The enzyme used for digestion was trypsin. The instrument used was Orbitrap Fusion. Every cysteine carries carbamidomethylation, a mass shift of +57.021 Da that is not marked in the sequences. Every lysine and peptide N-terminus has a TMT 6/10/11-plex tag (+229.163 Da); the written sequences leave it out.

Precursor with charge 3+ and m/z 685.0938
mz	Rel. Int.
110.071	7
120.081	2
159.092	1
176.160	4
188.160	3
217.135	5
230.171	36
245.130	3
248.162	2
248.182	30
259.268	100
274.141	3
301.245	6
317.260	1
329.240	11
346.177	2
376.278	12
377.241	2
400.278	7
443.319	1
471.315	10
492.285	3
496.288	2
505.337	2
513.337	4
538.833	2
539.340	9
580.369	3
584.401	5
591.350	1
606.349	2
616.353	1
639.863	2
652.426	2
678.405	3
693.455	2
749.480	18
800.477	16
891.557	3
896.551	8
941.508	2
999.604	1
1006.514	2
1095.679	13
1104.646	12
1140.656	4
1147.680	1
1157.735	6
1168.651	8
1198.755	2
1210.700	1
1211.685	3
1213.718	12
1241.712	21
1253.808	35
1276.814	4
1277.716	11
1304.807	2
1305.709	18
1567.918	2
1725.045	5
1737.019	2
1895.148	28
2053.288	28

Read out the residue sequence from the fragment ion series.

Since the precursor at m/z 685.0938 has charge 3+, its neutral mass is 2052.260 Da.

Beginning at water plus a proton (19.018), read the y ions from the C-terminus:
y1 376.278: +357.260 = K(+229.16)
y2 539.340: +163.062 = Y
y3 652.426: +113.086 = L/I
y4 749.480: +97.054 = P
y5 896.551: +147.071 = F
y6 1253.808: +357.257 = K(+229.16)
y 1725.045: +471.237 = a gap that this step does not resolve
The whole peptide (MH+) lies 328.22 above the last y ion, matching V with the terminal +229.16

b ladder (N-terminus first), start = proton (1.007):
b1 329.240: +328.233 = V with the terminal +229.16
b2 400.278: +71.038 = A
b3 471.315: +71.037 = A
b4 584.401: +113.086 = L/I
b6 800.477: +216.076 = a gap that may be D + T, or E + S (this step gives no order)
b7 1157.735: +357.258 = K(+229.16)
b8 1304.807: +147.072 = F

Partial sequence: VAAL[216.076 Da]KFPLYK. L = Leu or Ile.

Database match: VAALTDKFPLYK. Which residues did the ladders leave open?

The gap of 216.076 is TD, calculated 216.075.
Its calculated mass is 2052.259 Da, and the precursor gives 2052.260.

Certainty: 0.99
Ions assigned: 376.28 y1, 539.34 y2, 652.43 y3, 749.48 y4, 896.55 y5, 1253.81 y6, 1725.05 y11, 329.24 b1, 400.28 b2, 471.32 b3, 584.40 b4, 800.48 b6, 1157.74 b7, 1304.81 b8, 301.25 a1, 443.32 a3, 1276.81 a8, 2053.29 prec, 120.08 immonium F, 230.17 intact tag